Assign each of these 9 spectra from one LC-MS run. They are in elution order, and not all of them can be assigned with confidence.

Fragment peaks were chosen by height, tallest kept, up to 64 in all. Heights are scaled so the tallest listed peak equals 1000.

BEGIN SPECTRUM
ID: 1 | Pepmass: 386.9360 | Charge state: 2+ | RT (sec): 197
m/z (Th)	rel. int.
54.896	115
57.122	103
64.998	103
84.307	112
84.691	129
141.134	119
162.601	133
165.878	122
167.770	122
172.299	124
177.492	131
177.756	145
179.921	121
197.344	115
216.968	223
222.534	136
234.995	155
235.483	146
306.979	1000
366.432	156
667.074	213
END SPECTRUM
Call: no confident match

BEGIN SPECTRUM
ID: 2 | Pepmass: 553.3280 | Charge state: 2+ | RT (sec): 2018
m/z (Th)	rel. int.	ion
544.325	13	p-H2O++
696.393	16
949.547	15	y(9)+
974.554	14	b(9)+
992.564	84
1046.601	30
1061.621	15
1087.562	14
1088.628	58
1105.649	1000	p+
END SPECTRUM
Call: RPPRGPLAEL
Probability: 60%
Other possibilities: -

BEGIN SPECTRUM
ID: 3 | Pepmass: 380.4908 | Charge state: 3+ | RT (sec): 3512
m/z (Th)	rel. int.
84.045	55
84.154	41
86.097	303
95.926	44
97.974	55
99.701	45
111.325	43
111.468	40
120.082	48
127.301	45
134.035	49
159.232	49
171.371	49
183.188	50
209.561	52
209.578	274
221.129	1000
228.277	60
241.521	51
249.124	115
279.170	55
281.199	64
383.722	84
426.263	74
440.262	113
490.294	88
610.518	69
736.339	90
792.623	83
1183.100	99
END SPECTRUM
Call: none found

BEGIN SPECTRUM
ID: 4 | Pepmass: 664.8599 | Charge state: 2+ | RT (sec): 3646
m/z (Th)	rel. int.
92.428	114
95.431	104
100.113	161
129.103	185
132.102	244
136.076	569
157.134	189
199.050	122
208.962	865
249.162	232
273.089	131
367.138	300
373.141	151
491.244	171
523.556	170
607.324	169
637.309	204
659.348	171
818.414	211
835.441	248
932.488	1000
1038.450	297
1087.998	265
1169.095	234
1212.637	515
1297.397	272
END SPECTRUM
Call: no peptide assigned

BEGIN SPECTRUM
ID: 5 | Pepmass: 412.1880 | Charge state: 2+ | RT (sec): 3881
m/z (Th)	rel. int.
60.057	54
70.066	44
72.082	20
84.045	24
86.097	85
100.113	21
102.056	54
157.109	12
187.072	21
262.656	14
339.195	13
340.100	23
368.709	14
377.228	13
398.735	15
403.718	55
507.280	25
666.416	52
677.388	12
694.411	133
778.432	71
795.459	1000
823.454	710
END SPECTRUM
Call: no reliable match

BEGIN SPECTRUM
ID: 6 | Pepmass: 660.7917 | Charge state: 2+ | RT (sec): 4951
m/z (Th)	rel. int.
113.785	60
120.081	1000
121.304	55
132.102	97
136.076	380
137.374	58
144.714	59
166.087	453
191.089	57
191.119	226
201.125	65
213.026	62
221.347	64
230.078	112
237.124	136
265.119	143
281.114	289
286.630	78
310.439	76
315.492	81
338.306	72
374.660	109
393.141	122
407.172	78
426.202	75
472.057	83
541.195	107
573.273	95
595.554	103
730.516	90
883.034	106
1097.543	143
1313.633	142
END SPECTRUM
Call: unidentified

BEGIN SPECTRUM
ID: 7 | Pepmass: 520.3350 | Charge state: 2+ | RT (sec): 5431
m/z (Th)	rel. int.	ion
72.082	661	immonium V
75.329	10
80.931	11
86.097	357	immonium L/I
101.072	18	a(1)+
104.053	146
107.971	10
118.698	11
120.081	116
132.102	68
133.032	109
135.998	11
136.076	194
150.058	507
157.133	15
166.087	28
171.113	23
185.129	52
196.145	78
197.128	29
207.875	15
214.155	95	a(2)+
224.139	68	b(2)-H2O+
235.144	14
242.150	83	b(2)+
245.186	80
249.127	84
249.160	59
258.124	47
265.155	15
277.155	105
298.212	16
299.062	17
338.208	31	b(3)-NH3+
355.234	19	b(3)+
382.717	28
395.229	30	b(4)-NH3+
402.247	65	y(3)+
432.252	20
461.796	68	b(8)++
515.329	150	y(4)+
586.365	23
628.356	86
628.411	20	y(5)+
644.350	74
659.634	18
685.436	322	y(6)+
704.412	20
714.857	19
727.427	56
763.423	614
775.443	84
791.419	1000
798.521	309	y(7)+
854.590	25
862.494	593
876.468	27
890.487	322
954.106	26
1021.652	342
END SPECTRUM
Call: QLLGLIQRV
Probability: 90%
Other possibilities: -

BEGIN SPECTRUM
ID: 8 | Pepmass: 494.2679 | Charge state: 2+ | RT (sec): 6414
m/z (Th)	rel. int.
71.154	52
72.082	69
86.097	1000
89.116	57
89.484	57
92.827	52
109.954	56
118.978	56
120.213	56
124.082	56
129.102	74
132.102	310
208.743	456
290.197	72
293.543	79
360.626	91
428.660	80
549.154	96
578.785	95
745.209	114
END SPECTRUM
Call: no confident match

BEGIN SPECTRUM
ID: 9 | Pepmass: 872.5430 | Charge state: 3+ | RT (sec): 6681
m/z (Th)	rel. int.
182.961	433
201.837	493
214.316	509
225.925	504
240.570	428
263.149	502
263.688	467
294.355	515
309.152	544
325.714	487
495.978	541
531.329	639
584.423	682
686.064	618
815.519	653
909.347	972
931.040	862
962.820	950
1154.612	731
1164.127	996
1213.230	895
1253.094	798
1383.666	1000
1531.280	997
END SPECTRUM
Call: unidentified

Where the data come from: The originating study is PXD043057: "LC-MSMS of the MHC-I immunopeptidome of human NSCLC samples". The sample originates from Homo sapiens. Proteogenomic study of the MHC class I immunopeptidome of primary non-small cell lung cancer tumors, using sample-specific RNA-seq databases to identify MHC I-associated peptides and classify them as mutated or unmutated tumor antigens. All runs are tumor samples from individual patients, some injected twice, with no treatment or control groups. Proteolytic digestion was not part of the sample preparation. The experiment used orbitrap as its mass spectrometer.